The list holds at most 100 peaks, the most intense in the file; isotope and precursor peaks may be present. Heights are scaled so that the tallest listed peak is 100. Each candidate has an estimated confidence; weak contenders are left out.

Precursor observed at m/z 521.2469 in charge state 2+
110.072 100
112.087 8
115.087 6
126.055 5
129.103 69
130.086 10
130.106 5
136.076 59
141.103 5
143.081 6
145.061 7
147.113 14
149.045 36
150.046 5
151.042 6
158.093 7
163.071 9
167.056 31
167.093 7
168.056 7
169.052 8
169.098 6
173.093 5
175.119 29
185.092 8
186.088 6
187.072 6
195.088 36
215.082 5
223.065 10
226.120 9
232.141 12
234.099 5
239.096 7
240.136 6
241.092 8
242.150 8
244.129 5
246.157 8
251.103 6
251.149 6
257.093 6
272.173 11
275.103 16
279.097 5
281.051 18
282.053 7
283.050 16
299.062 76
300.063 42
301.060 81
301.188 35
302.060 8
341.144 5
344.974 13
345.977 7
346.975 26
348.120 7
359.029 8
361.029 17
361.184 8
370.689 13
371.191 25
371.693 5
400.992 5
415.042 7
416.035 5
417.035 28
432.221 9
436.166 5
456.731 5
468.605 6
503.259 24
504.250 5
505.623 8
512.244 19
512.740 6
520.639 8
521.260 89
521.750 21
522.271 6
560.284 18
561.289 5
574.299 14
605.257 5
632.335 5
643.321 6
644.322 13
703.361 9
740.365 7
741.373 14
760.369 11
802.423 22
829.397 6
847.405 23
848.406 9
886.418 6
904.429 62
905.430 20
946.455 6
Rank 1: HGSGGPSWTR
ID confidence: confident, 99%
Chemical formula: C44H64N16O14
Backbone bonds with an ion: 5 of 9
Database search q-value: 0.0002
Taxon: Homo sapiens
Neutral mass: 1040.479 Da
Ions assigned: 175.119 [y1] | 703.361 [y6] | 760.369 [y7] | 847.405 [y8] | 904.429 [y9] | 195.088 [b2] | 158.093 [y1-NH3] | 829.397 [y8-H2O] | 886.418 [y9-H2O] | 167.093 [a2] | 512.244 [precursor-H2O²⁺] | 110.072 [immonium H] | 112.087 [immonium R-NH3] | 512.740 [precursor-H2O²⁺ 13C] | 848.406 [y8 13C] | 905.430 [y9 13C]

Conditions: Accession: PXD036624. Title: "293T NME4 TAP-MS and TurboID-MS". Biological source: Homo sapiens. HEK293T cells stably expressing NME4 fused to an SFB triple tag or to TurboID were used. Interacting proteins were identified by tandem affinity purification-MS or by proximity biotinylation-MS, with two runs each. Recorded for this sample: strain: HEK293T; material: cells; treatment: bait: NME4. Peptides were produced with trypsin as the protease. Fragmentation was carried out by HCD, with Q Exactive HF as the instrument.